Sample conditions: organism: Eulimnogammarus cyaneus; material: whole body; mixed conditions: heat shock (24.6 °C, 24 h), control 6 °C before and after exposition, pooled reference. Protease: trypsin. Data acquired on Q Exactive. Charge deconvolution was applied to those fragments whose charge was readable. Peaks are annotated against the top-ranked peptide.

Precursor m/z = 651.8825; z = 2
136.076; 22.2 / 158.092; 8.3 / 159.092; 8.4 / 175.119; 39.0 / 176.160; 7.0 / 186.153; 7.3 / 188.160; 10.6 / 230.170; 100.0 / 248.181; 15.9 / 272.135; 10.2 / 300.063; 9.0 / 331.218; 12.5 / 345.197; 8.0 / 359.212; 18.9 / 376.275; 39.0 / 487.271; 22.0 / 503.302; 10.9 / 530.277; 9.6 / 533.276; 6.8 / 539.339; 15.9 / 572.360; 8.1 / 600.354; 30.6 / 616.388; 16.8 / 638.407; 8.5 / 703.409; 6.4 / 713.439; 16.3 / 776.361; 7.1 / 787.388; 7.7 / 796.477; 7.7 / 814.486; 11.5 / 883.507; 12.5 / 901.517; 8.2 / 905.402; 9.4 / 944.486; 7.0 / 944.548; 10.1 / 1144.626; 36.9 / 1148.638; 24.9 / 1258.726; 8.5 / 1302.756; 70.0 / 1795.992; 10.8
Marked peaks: 175.119 [y1] | 703.409 [y6] | 944.548 [y8] | 359.212 [b1] | 487.271 [b2] | 600.354 [b3] | 713.439 [b4] | 814.486 [b5] | 901.517 [b6] | 158.092 [y1-NH3] | 272.135 [y2-NH3] | 796.477 [b5-H2O] | 883.507 [b6-H2O] | 331.218 [a1] | 572.360 [a3] | 1302.756 [prec] | 230.170 [intact tag]
Ranked matches:
* (tmt)-EQLLTSINR, confident
Modifications: a TMT 6/10/11-plex tag on the N-terminus
Theoretical neutral mass: 1301.7506 Da
Mass error: -0.1 ppm
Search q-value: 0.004
Cleavage: one end was not made by the enzyme
Residues the ladder does not order: I7-N8